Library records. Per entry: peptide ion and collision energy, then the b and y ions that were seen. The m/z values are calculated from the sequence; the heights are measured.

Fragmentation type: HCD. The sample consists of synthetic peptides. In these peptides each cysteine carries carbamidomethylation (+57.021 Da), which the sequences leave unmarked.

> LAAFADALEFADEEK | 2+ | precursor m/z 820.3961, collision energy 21
1166.521 999 y(10)+ / 1237.558 960 y(11)+ / 867.373 913 y(7)+ / 980.457 721 y(8)+ / 256.166 627 b(3)+
738.330 569 y(6)+ / 728.336 517 y(13)++ / 185.128 464 b(2)+ / 1051.494 460 y(9)+ / 1384.627 437 y(12)+
403.234 412 b(4)+ / 660.335 408 b(7)+ / 474.271 384 b(5)+ / 520.225 370 y(4)+ / 773.419 359 b(8)+
589.298 356 b(6)+ / 1455.664 294 y(13)+ / 902.462 287 b(9)+ / 591.262 285 y(5)+ / 692.817 202 y(12)++
405.198 131 y(3)+ / 1049.530 131 b(10)+ / 1120.567 127 b(11)+ / 276.155 119 y(2)+ / 147.113 91 y(1)+
763.854 65 y(14)++ / 1493.679 61 b(14)+ / 1235.594 54 b(12)+ / 1526.701 48 y(14)+ / 1364.637 33 b(13)+
619.283 30 y(11)++

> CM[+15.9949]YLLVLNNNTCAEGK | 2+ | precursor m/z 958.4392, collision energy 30
1120.505 999 y(10)+ / 1219.574 839 y(11)+ / 308.073 631 b(2)+ / 471.137 618 b(3)+ / 584.221 555 b(4)+
1007.421 526 y(9)+ / 1332.658 475 y(12)+ / 697.305 309 b(5)+ / 893.378 249 y(8)+ / 796.373 228 b(6)+
1445.742 197 y(13)+ / 1608.805 98 y(14)+ / 665.292 76 y(6)+ / 564.245 75 y(5)+

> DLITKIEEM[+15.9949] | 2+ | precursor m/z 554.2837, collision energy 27
766.365 999 y(6)+ / 879.449 664 y(7)+ / 229.118 560 b(2)+ / 665.317 179 y(5)+ / 440.228 140 y(7)++
166.053 140 y(1)+ / 342.202 98 b(3)+ / 537.222 58 y(4)+ / 295.096 53 y(2)+ / 813.472 52 b(7)+
443.250 48 b(4)+ / 942.514 46 b(8)+ / 684.429 35 b(6)+ / 424.138 26 y(3)+ / 571.345 10 b(5)+
496.770 5 y(8)++

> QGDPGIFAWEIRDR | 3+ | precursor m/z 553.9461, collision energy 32
680.362 999 y(11)++ / 546.783 694 y(8)++ / 631.836 503 y(10)++ / 175.119 332 y(1)+ / 603.325 188 y(9)++
473.249 161 y(7)++ / 280.169 88 y(4)++ / 437.730 73 y(6)++ / 737.875 66 y(12)++ / 766.386 60 y(13)++
301.114 57 b(3)+ / 186.087 33 b(2)+ / 688.374 27 y(5)+ / 290.146 24 y(2)+ / 874.453 21 y(6)+
743.360 17 b(13)++ / 344.690 16 y(5)++ / 1092.558 16 y(8)+ / 559.331 15 y(4)+

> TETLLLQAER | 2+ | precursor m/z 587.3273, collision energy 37
729.425 999 y(6)+ / 616.341 988 y(5)+ / 943.557 799 y(8)+ / 231.098 741 b(2)+ / 842.509 441 y(7)+
503.257 412 y(4)+ / 332.145 342 b(3)+ / 175.119 293 y(1)+ / 375.199 191 y(3)+ / 304.162 65 y(2)+
445.229 49 b(4)+ / 1072.600 27 y(9)+ / 558.313 17 b(5)+

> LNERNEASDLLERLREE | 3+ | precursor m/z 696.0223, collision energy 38
529.304 999 y(8)++ / 1029.460 628 b(9)+ / 148.060 238 y(1)+ / 351.698 224 y(5)++ / 228.134 179 b(2)+
665.852 167 y(11)++ / 756.363 142 b(6)+ / 546.288 123 y(4)+ / 787.394 106 y(13)++ / 433.204 101 y(3)+
515.233 96 b(9)++ / 827.401 89 b(7)+ / 513.278 87 b(4)+ / 914.433 76 b(8)+ / 378.685 69 b(6)++
770.889 69 b(13)++ / 730.373 67 y(12)++ / 472.762 59 y(7)++ / 1142.544 51 b(10)+ / 627.321 45 b(5)+
630.333 34 y(10)++ / 357.177 33 b(3)+ / 414.204 32 b(7)++ / 571.775 32 b(10)++

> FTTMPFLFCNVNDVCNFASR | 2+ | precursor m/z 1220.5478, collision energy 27
980.446 999 y(16)++ / 1602.679 434 y(13)+ / 1455.610 410 y(12)+ / 1082.468 354 y(9)+ / 1959.884 321 y(16)+
350.171 240 b(3)+ / 754.330 209 y(6)+ / 1295.580 199 y(11)+ / 853.398 149 y(7)+ / 838.417 142 b(7)+
1045.966 136 y(17)++ / 594.299 123 y(5)+ / 333.188 122 y(3)+ / 480.257 121 y(4)+ / 968.425 114 y(8)+
262.151 89 y(2)+ / 1715.763 82 y(14)+

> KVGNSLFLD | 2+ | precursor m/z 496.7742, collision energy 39
247.129 999 y(2)+ / 599.351 885 b(6)+ / 134.045 850 y(1)+ / 486.267 662 b(5)+ / 746.420 628 b(7)+
399.235 128 b(4)+ / 285.192 60 b(3)+ / 228.171 50 b(2)+ / 243.637 22 b(5)++ / 394.197 19 y(3)+
300.179 16 b(6)++ / 859.504 16 b(8)+